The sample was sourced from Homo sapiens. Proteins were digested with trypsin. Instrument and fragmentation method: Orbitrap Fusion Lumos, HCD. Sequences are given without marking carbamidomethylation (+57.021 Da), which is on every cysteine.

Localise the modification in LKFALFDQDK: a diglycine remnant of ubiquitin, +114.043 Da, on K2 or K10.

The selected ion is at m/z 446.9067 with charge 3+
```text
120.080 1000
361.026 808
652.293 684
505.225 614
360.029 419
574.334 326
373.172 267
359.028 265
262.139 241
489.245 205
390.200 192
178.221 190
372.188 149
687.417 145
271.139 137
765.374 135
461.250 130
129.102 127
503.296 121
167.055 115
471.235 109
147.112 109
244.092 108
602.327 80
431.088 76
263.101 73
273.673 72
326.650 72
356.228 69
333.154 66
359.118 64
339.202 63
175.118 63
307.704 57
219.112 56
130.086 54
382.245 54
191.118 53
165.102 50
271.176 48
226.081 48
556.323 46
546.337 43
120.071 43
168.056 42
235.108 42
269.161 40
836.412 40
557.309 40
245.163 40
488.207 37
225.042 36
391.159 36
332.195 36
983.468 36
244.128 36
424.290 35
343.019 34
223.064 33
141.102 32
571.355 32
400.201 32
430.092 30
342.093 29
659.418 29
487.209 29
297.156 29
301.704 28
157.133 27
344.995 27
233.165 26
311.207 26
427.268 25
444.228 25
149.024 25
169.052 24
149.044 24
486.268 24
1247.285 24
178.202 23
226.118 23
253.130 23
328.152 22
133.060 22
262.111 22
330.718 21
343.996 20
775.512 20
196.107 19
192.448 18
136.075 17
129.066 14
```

site: K2 | peptide: LK[GG]FALFDQDK. Putting the modification on K2 matches y4 at 505.225, b4 at 574.334 and y5 at 652.293; putting it on K10 does not.

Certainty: secure
Fragment ions: y1 at 147.112 | y2 at 262.139 | y3 at 390.200 | y4 at 505.225 | y5 at 652.293 | y5(2+) at 326.650 | y6 at 765.374 | y7 at 836.412 | b2 at 356.228 | b3 at 503.296 | b4 at 574.334 | b5 at 687.417 | y1-H2O at 129.102 | y1-NH3 at 130.086 | y2-H2O at 244.128 | y3-H2O at 372.188 | y3-NH3 at 373.172 | y4-H2O at 487.209 | b2-NH3 at 339.202 | b3-NH3 at 486.268 | b4-H2O at 556.323 | b4-NH3 at 557.309 | a4 at 546.337 | a5 at 659.418 | int FA-CO at 191.118 | int FA at 219.112 | int FD-CO at 235.108 | int DQ at 244.092 | int FD at 263.101 | int FAL at 332.195 | int DQD at 359.118 | int FDQ at 391.159 | int K[GG]FA at 461.250 | imm(F) at 120.080